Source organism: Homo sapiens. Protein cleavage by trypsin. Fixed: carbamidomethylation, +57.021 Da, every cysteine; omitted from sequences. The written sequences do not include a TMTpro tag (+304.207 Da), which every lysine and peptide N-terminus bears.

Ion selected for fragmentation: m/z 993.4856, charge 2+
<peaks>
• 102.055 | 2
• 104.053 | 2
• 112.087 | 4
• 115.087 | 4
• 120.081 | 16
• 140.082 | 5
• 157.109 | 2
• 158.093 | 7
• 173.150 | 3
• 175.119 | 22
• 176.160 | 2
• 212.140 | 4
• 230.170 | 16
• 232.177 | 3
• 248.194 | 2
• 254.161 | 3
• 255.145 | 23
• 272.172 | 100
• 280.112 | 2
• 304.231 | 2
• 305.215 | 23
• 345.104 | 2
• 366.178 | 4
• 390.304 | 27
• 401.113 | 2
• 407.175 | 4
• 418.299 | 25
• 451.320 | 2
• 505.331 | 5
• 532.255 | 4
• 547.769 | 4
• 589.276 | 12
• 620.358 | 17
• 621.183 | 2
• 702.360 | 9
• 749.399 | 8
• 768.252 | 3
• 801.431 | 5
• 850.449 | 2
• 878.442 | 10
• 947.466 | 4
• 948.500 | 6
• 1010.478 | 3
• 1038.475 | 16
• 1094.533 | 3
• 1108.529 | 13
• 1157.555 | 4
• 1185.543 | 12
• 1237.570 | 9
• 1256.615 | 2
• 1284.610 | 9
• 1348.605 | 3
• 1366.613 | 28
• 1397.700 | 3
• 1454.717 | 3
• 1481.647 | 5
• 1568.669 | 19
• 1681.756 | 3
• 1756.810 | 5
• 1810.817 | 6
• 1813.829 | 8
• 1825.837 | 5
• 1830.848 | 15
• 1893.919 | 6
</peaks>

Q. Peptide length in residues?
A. Residues: 14.

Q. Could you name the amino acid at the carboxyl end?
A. Arginine, written R.

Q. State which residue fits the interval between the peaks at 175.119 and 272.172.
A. Between the peaks lies a gap of 97.053, matching proline (P), for which the residue mass is 97.053.

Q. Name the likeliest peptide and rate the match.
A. ISDEECFVLGMEPR - 0.99

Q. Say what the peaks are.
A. 102.055 [immonium E] | 104.053 [immonium M] | 112.087 [immonium R-NH3] | 120.081 [immonium F] | 157.109 [y1-H2O] | 158.093 [y1-NH3] | 175.119 [y1] | 254.161 [y2-H2O] | 255.145 [y2-NH3] | 272.172 [y2] | 305.215 [tag ion] | 390.304 [a1] | 407.175 [internal CFV] | 418.299 [b1] | 505.331 [b2] | 532.255 [y4] | 589.276 [y5] | 620.358 [b3] | 702.360 [y6] | 749.399 [b4] | 801.431 [y7] | 850.449 [a5] | 878.442 [b5] | 948.500 [y8] | 1010.478 [a6] | 1038.475 [b6] | 1108.529 [y9] | 1157.555 [a7] | 1185.543 [b7] | 1237.570 [y10] | 1256.615 [a8] | 1284.610 [b8] | 1348.605 [y11-H2O] | 1366.613 [y11] | 1397.700 [b9] | 1454.717 [b10] | 1481.647 [y12] | 1568.669 [y13]